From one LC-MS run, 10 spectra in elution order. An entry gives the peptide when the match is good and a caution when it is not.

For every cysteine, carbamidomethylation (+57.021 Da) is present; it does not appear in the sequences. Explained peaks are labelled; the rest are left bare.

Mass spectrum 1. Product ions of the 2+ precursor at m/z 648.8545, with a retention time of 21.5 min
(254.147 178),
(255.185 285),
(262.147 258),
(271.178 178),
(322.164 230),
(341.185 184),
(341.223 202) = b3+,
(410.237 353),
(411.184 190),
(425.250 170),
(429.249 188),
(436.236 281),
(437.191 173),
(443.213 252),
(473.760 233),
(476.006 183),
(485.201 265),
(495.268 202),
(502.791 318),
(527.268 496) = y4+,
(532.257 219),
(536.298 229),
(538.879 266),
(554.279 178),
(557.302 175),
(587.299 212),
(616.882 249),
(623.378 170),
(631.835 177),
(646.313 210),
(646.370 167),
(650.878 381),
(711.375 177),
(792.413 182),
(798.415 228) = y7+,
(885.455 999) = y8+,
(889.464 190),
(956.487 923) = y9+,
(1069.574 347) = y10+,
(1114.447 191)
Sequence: NLIASTAVSHQR
Confidence: 90%
Elemental formula: C54H93N19O18; Calculated monoisotopic mass: 1295.6946 Da; Error: -0.1 ppm

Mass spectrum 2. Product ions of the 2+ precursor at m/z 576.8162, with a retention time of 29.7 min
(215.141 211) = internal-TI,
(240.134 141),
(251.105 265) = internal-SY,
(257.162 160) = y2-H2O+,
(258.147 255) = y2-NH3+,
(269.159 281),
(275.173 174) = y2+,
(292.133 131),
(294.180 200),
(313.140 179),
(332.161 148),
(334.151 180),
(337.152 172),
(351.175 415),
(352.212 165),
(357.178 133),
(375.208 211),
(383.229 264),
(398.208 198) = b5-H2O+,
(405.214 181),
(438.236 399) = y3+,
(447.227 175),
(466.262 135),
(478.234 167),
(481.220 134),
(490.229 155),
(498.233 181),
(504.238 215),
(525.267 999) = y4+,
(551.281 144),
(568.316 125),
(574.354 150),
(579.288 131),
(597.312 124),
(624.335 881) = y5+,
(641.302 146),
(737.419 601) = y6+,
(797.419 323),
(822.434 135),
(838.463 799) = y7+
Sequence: GTGVTIVSYQK
Confidence: 99%
Elemental formula: C51H85N13O17; Calculated monoisotopic mass: 1151.6186 Da; Error: -0.7 ppm

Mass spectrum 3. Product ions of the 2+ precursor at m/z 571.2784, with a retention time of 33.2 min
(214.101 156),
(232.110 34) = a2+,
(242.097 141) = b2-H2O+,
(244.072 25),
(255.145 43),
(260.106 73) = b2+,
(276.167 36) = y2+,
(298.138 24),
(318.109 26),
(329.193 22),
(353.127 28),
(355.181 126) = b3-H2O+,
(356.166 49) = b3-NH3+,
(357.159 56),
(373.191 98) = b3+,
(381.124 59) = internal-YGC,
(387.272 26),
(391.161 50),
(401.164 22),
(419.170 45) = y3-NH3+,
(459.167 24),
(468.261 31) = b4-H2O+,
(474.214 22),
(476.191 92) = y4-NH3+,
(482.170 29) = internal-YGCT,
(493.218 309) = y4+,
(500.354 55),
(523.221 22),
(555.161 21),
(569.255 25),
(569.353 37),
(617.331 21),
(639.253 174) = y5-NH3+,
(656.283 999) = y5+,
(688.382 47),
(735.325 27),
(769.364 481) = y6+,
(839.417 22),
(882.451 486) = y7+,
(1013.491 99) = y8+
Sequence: QMLIYGCTR
Confidence: 99%
Elemental formula: C48H80N14O14S2; Calculated monoisotopic mass: 1140.5420 Da; Error: +0.2 ppm

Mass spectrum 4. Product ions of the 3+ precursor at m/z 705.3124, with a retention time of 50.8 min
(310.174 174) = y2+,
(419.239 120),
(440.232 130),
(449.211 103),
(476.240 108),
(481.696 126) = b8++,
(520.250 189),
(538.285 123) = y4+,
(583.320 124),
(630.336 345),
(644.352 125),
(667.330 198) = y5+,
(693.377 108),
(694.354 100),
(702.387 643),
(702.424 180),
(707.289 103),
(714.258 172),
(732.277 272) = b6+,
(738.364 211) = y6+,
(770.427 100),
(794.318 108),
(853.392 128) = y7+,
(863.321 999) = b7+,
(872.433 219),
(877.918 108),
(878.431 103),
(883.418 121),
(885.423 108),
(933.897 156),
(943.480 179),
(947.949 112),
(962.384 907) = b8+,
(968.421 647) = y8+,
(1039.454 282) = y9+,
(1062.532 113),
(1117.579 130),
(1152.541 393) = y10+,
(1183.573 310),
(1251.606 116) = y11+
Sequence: RDEDESMVLADDAEDLYK
Confidence: 99%
Elemental formula: C87H136N22O37S; Calculated monoisotopic mass: 2112.9157 Da; Error: -0.2 ppm

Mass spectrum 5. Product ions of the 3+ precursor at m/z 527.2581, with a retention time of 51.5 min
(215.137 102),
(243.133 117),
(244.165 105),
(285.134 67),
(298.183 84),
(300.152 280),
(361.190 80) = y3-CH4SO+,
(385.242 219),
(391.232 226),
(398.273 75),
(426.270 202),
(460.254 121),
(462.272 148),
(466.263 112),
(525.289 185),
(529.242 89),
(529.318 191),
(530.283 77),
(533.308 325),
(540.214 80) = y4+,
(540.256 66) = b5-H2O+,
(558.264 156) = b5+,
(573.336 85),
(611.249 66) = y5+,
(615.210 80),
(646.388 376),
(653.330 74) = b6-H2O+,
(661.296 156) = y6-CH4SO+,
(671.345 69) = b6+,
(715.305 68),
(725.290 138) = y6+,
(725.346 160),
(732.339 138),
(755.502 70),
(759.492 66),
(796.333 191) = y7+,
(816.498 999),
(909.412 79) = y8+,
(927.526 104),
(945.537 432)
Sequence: WTAQALLANADM(ox)MK
Confidence: 50%
Could also be: WTAQALLANADMM(ox)K (40%)

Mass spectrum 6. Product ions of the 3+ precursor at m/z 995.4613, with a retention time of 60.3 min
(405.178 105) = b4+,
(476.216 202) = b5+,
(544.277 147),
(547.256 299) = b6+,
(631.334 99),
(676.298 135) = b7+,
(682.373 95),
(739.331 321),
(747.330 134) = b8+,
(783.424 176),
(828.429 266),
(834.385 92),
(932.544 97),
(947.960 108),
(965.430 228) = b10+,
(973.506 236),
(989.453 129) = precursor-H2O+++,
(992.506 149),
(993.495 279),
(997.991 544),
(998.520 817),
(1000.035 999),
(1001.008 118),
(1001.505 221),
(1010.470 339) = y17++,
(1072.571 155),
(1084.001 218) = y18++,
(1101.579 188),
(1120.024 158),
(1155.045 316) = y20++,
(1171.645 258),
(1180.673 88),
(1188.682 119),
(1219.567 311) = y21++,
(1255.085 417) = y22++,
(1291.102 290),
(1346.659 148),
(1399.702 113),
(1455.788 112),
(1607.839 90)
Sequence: SGM(ox)LAAEAAFGALHEGLNM(ox)NTYWDNLR
Confidence: 90%
Elemental formula: C129H194N36O42S2; Calculated monoisotopic mass: 2983.3593 Da; Error: +0.9 ppm

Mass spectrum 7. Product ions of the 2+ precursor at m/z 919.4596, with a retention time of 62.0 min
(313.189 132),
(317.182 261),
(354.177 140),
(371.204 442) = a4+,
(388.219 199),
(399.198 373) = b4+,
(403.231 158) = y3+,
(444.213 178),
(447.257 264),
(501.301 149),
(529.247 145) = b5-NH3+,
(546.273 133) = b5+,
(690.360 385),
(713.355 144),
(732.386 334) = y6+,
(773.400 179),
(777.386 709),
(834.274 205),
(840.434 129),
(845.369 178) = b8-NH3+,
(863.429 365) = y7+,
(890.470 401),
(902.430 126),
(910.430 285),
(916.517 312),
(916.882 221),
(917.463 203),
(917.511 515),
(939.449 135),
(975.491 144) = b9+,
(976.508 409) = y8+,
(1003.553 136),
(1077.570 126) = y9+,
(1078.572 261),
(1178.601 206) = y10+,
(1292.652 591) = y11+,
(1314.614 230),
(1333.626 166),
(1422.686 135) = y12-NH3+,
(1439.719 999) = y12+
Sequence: GQNVFNTTIMSEIIDR
Confidence: 99%
Elemental formula: C78H128N22O27S; Calculated monoisotopic mass: 1836.9040 Da; Error: +0.4 ppm

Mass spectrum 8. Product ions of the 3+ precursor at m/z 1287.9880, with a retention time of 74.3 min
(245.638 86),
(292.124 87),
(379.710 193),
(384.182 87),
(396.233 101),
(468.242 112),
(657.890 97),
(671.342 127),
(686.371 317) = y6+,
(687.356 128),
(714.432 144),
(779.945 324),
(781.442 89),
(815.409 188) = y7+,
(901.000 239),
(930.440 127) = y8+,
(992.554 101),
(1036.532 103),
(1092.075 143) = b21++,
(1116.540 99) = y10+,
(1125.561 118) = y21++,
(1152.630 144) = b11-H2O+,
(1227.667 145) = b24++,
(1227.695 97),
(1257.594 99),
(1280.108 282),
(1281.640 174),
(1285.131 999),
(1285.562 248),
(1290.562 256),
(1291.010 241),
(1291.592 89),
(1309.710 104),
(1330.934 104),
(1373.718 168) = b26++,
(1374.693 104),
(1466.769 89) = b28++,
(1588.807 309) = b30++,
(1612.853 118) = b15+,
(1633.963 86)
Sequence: IYNKPVPGTTVEEIAGGLTEISAIYESVDEPEEALK
Confidence: 60%

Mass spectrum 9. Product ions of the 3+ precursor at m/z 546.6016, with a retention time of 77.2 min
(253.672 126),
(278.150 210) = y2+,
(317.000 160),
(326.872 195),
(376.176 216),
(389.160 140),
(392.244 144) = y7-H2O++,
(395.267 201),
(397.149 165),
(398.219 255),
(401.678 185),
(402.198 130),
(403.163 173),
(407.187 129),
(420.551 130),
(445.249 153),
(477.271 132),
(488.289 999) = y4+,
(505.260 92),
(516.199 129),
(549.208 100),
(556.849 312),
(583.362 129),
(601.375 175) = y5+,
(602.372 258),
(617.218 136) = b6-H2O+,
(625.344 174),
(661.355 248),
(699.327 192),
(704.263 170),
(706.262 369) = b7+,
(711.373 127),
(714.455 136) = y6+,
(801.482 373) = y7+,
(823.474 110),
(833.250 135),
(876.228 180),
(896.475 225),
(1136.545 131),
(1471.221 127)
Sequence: DGGFEEAMSLLPIMK
Confidence: 90%
Elemental formula: C72H116N16O23S2; Calculated monoisotopic mass: 1636.7841 Da; Error: -0.7 ppm

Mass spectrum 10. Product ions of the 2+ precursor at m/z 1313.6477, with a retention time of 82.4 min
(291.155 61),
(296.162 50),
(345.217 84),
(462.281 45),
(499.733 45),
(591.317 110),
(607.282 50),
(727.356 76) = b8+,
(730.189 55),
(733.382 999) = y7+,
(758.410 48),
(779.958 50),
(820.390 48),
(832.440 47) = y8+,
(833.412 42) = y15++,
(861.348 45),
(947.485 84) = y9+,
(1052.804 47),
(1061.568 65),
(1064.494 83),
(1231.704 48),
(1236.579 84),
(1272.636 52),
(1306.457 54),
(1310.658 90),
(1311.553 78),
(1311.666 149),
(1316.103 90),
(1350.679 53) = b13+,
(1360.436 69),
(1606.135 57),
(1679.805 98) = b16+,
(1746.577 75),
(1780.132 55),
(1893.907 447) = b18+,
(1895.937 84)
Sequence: ADSPTLAAFSEFISELDVPSSSSIR
Confidence: 90%
Elemental formula: C115H180N28O42; Calculated monoisotopic mass: 2625.2810 Da; Error: -0.1 ppm

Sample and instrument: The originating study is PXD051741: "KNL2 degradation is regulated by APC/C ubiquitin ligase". Taxonomy: Arabidopsis thaliana. The study asks how the kinetochore protein KNL2 is degraded in Arabidopsis and tests the role of the APC/C ubiquitin ligase. Tagged KNL2 was affinity-purified from Arabidopsis suspension cells, and the co-purified proteins were identified by gel-based LC-MS/MS to find interaction partners, including ubiquitin-pathway proteins. The sample: extract: IgG bead affinity purification, in-gel tryptic digest. The digestion used trypsin. For these measurements the instrument was maXis.